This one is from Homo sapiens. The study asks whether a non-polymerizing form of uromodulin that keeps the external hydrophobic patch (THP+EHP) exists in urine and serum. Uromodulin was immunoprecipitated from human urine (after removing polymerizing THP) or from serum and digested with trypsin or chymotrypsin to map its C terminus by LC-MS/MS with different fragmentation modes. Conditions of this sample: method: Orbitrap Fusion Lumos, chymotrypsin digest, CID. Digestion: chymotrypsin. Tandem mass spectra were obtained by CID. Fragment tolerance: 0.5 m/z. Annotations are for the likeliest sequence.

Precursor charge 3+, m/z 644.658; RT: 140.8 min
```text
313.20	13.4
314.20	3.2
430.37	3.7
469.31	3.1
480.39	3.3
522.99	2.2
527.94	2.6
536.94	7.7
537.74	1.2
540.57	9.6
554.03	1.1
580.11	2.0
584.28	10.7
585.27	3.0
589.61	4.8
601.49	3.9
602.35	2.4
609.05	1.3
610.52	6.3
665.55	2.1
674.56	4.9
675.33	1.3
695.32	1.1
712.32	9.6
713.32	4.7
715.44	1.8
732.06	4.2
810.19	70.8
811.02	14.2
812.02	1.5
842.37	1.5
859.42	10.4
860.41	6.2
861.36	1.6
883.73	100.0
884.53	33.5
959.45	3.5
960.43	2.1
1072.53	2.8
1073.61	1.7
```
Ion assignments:
- 313.20: y2 +FF
- 469.31: y3 +R
- 584.28: y4 +D
- 712.32: y5 +Q
- 859.42: y6 +F
- 430.37: y6 2+
- 715.44: b7
- 959.45: b9 +DE
- 480.39: b9 2+
- 1072.53: b10 +L
- 536.94: b10 2+
- 610.52: b11 2+ +F
- 674.56: b12 2+ +Q
- 732.06: b13 2+ +D
- 810.19: b14 2+ +R
- 540.57: b14 3+
- 883.73: b15 2+ +F
- 527.94: b10-H2O 2+
- 601.49: b11-H2O 2+
- 713.32: y5 iso1
- 860.41: y6 iso1
- 960.43: b9 iso1
- 1073.61: b10 iso1
Plausible peptides: {"SRASSIIDELFQDRFF via the M+1 peak": "uncertain", "SRASSIIDELFQ(deam)DRFF": "outside chance"}
The 1 Da shift has two readings: isotope or deamidation.
Species: Homo sapiens | Precursor neutral mass: 1930.952 Da (M+1 peak)